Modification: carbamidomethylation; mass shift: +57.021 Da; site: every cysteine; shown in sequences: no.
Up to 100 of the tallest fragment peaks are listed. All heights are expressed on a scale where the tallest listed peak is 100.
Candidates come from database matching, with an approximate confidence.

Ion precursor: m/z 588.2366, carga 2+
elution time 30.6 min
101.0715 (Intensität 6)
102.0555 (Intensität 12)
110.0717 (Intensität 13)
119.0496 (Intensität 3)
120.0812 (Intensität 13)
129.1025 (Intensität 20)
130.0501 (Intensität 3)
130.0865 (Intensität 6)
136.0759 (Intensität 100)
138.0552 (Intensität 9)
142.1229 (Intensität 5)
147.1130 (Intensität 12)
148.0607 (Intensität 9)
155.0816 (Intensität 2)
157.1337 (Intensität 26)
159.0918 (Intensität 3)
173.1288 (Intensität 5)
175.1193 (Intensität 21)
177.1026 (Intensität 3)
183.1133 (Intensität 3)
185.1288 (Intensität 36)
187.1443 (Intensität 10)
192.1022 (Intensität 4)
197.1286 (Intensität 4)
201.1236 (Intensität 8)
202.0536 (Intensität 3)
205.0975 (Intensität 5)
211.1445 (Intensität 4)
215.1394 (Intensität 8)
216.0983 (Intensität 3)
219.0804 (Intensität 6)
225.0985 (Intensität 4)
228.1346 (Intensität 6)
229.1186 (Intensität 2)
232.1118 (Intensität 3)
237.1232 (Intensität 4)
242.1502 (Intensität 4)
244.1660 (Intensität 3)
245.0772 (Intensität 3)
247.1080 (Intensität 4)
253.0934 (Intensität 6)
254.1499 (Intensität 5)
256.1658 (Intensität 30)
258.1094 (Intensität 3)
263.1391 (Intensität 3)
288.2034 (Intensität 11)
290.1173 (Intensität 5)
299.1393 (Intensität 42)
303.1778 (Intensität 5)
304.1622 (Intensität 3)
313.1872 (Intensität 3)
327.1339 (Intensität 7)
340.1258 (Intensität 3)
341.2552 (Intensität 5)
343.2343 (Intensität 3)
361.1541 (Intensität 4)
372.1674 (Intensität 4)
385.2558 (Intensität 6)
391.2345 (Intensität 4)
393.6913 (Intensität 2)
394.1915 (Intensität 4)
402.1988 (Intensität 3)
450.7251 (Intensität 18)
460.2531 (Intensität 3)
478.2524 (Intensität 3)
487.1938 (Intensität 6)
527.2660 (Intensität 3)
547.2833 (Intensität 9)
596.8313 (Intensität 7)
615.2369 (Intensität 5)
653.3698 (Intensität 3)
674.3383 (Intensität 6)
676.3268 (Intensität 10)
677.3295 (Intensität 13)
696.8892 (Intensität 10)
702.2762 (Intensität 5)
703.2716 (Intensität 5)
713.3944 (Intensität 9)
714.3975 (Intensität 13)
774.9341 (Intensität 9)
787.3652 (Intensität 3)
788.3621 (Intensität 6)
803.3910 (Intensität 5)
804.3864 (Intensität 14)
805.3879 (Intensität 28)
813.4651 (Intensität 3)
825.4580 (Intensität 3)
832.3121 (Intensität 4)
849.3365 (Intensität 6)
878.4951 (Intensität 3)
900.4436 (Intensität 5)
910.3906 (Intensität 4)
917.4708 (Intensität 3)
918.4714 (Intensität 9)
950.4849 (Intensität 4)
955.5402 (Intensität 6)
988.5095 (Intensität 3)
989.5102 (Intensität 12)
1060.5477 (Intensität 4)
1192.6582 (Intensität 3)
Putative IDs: {"YYFSHDTNE": "almost certain"}
Modifications: none
Elemental formula: C53H66N12O19
Monoisotopic mass: 1174.4567 Da
Matched intensity: 28%
Cleavages seen: 3 of 8
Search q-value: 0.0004
Organism: Mus musculus
Precursor neutral mass: 1174.459 Da
Residues whose order the peaks leave open: F3-S4, H5-N8
Annotated peaks:
mz,ion
136.0759,imm Y
299.1393,a2
120.0812,imm F
110.0717,imm H
102.0555,imm E
148.0607,y1
327.1339,b2
849.3365,y7
487.1938,int(FSHD)
615.2369,y5
832.3121,y7-NH3
372.1674,int(FSH)
245.0772,y2-NH3
130.0501,y1-H2O
340.1258,int(SHD)
Likely also present: LAAIQESGVER/2 at m/z 586.82, with y1 175.1193, b2 185.1288, b3 256.1658, y2 304.1622, y4 460.2531, y5 547.2833, y6 676.3268, y7 804.3864, y8 917.4708, y9 988.5095

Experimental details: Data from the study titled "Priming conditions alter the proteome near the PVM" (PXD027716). Organism of origin: Mus musculus. Recorded for this sample: strain: T. gondii ME49 expressing GFP and luciferase; material: bone marrow-derived dendritic cells; treatment: Toxoplasma gondii infection; time: 2 h post-infection. Proteins were digested with trypsin. Recorded with HCD fragmentation (instrument: Q Exactive HF).